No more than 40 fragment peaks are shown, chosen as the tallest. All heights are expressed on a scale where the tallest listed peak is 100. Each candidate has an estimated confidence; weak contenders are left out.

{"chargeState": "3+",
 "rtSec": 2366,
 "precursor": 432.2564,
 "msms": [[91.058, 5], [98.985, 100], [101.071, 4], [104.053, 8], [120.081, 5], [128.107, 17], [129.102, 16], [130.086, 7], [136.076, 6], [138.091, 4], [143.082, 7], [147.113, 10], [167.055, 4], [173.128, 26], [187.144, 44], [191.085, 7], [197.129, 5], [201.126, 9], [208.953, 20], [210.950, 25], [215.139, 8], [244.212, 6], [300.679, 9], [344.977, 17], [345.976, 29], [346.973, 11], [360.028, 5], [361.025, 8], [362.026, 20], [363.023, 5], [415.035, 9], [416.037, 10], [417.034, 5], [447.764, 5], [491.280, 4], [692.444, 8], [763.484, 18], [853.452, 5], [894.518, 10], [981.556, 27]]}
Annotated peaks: 147.113 (y1); 187.144 (y3(2+)); 692.444 (y5); 763.484 (y6); 894.518 (y7); 447.764 (y7(2+)); 981.556 (y8); 491.280 (y8(2+)); 201.126 (b2); 129.102 (y1-H2O); 130.086 (y1-NH3); 173.128 (a2); 104.053 (imm. M); 136.076 (imm. Y)
Assignment: VTLSMAYRLLK 99%
Mods: none
Elemental formula: C59H103N15O15S
Calculated mass: 1293.7479 Da
Backbone bonds with an ion: 7 of 10
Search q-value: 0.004
Source protein: Microsomal glutathione S-transferase 1 (MGST1, P10620)
Residues: 140-150
Protein's organism: Homo sapiens

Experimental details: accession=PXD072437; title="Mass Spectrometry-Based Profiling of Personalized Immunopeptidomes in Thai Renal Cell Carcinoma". Derived from Homo sapiens. Sample conditions: material: kidney tumour tissue; clinical group: renal cell carcinoma; extract: HLA class I immunopeptides (W6/32 immunoprecipitation); fraction: 7. The peptides were measured without protease digestion. Acquisition instrument: Q Exactive HF.